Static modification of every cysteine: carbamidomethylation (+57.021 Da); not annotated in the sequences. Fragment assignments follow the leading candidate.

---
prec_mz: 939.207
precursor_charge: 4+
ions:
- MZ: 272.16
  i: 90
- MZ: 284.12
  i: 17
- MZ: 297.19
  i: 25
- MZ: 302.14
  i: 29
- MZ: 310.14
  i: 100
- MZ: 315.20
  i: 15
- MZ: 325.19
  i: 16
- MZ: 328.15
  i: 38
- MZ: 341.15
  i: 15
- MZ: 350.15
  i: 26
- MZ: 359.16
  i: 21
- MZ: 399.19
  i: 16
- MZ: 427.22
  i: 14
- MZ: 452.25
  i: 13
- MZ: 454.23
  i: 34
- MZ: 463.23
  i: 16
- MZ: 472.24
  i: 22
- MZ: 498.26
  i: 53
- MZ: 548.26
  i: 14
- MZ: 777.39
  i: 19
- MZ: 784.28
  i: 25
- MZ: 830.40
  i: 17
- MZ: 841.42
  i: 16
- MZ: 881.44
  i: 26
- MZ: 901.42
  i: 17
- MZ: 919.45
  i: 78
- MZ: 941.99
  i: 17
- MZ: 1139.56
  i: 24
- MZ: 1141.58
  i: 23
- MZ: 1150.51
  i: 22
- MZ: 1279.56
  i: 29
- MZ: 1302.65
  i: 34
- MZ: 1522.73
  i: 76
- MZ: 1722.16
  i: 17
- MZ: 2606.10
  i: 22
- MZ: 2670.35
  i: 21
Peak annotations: 1302.65 is y12; 1522.73 is y14; 272.16 is b3; 472.24 is b5; 325.19 is b4-H2O; 454.23 is b5-H2O; 284.12 is internal TAE-H2O; 302.14 is internal TAE; 310.14 is internal PET-H2O; 328.15 is internal PET; 350.15 is internal DHP; 359.16 is internal GTAE; 399.19 is internal PETA; 427.22 is internal VPET; 463.23 is internal PHDI; 498.26 is internal PETAV
Best hit: LGTAEIEDAMADHPAVPETAVIGYPHDIKGEAAFAF
Confidence: toss-up, 60%
Could also be: another sequence or form (toss-up, 40%)

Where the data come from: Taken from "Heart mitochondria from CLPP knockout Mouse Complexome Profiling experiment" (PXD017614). Sampled organism(s): Mus musculus. Sample conditions: material: heart mitochondria; extract: digitonin, BN-PAGE gel slices. Digest: trypsin. MS instrument: Q Exactive. Peaks come from MaxQuant's processed lists, in which most multiply charged fragments are given as 1+.